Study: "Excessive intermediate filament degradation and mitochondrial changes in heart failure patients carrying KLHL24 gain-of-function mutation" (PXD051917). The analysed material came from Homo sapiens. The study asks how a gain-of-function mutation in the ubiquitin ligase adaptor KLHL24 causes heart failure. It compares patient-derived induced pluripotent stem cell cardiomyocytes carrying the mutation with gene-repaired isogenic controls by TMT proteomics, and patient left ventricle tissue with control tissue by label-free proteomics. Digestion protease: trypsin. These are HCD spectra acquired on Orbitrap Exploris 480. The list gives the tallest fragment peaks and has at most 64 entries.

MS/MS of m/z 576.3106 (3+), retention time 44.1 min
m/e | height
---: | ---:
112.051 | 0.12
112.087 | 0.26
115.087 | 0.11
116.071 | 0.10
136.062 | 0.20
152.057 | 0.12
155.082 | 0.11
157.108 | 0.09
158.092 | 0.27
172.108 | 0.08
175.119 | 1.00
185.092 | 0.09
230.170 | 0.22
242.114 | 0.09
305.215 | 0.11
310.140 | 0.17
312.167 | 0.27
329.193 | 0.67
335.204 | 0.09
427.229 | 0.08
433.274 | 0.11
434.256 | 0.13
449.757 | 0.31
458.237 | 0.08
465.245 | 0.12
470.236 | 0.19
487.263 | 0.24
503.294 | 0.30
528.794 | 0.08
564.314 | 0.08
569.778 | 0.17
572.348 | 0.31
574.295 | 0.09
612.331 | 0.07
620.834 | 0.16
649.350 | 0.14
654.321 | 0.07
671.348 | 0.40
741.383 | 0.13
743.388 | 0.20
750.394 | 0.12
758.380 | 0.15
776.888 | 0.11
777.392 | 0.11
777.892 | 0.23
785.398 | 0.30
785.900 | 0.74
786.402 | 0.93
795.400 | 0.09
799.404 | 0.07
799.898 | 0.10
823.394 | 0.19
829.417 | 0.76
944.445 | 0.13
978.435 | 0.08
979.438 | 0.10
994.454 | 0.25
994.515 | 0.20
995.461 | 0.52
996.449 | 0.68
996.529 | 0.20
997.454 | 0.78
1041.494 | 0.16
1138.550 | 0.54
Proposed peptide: [+304.2071]-QRPPDASPSPGSAR [firm, 99%]
Protein's organism: Homo sapiens
Assigned peaks: imm. R-NH3 (112.087); y1-H2O (157.108); y1-NH3 (158.092); y1 (175.119); internal-SPG (242.114); intact tag (305.215); internal-PPD (310.140); b3-NH3^2 (335.204); b1 (433.274); b5^2 (449.757); y5-NH3 (470.236); y5 (487.263); b7^2 (528.794); y12^2 (569.778); b2-NH3 (572.348); y6 (574.295); b9^2 (620.834); y7-NH3 (654.321); y7 (671.348); b12^2 (741.383); y8 (758.380); y9 (829.417); y10 (944.445); y11 (1041.494); y12 (1138.550)